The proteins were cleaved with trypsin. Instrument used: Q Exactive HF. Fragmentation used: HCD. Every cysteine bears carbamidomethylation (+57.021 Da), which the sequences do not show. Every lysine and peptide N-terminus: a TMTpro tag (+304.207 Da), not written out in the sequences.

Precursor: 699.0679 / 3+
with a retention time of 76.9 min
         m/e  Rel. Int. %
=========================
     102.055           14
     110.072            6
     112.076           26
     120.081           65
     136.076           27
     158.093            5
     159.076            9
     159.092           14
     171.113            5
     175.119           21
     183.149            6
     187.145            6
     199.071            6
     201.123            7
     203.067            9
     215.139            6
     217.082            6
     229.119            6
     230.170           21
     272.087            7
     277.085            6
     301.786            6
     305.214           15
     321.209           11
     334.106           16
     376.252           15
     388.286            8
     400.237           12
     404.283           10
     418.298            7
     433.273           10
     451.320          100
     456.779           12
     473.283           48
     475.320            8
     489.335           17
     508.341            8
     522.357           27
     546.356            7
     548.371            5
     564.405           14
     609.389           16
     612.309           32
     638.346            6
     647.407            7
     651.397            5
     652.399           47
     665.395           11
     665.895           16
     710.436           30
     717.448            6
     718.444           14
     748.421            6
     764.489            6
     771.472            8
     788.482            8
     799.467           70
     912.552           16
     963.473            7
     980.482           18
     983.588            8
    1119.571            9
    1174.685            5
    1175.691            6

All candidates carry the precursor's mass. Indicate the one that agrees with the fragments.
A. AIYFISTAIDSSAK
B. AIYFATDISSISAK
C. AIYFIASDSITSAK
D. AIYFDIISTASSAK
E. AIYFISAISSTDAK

C - AIYFIASDSITSAK. The counts of b and y ions that match are 8 for A, 7 for B, 10 for C, 7 for D and 7 for E.

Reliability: very high
Peak assignments:
mz,ion
451.320,y1
799.467,b4
120.081,immonium F
652.399,b3
710.436,y4
136.076,immonium Y
522.357,y2
489.335,b2
609.389,y3
912.552,b5
376.252,b1
305.214,tag ion
159.076,int. AS
203.067,int. SD
983.588,b6
771.472,a4
201.123,int. SI
215.139,int. IT
187.145,int. IT-CO